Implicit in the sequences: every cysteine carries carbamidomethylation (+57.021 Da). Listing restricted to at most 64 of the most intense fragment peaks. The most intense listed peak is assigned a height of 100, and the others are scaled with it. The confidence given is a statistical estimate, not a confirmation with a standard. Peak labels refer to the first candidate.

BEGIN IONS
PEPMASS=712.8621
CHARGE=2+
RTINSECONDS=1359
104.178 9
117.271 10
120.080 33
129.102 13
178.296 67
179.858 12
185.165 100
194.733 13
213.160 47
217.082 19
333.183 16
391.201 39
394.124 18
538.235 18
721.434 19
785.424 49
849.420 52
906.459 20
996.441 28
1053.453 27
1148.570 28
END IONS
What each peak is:
mz,ion
391.201,y3 +PM[Oxidation]K
538.235,y4 +M[Oxidation]
849.420,y7 +PTL
213.160,b2 +LV
129.102,y1-H2O
785.424,y7-CH4SO
1148.570,y10-CH4SO
185.165,a2
217.082,internal TD
120.080,imm(F)
Match: LVTDFPTLM[Oxidation]PM[Oxidation]K 90%
Formula: C64H105N13O19S2
Theoretical neutral mass: 1423.7091 Da
Matched intensity: 62%
Bond coverage: 4 of 11
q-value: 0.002
Protein match: MGC83295 protein (nup205.S, Q642R6)
Position in protein: 392-403

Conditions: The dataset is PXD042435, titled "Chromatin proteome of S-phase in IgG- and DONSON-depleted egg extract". Taxon: Xenopus laevis. Sample details: material: egg extract replicating chromatin; fraction: band 04. Digested with trypsin. Spectrometer: Orbitrap Fusion Lumos.